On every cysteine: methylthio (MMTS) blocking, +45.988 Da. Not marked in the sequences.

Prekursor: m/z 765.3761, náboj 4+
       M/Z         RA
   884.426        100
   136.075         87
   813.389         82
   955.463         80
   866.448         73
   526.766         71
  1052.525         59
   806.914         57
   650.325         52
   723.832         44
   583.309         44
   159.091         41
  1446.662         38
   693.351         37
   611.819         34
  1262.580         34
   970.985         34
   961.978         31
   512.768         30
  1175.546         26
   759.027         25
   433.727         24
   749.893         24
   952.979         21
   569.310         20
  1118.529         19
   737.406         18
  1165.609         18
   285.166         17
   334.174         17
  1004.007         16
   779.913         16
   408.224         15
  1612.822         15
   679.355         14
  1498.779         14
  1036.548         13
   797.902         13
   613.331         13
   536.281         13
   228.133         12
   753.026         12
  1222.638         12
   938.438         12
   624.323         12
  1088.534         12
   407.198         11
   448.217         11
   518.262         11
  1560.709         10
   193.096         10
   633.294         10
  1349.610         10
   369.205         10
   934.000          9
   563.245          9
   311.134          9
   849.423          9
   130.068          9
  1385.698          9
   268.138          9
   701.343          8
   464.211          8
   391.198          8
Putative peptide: QRPGQGLEWIGRIAPGSGSTYYNEM(ox)FK, probability 85%
Modified residues: oxidation on M25
Peak assignments:
136.075 imm. Y
159.091 imm. W
268.138 b2-NH3
285.166 b2
369.205 b7 2+
433.727 b8 2+
526.766 b9 2+
583.309 b10 2+
611.819 b11 2+
624.323 b6
737.406 b7
849.423 b8-NH3
866.448 b8
938.438 y17-H2O 2+
1052.525 b9
1165.609 b10
1222.638 b11

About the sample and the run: Enzymatic digestion was performed using trypsin. Instrument of acquisition: LTQ Orbitrap Elite.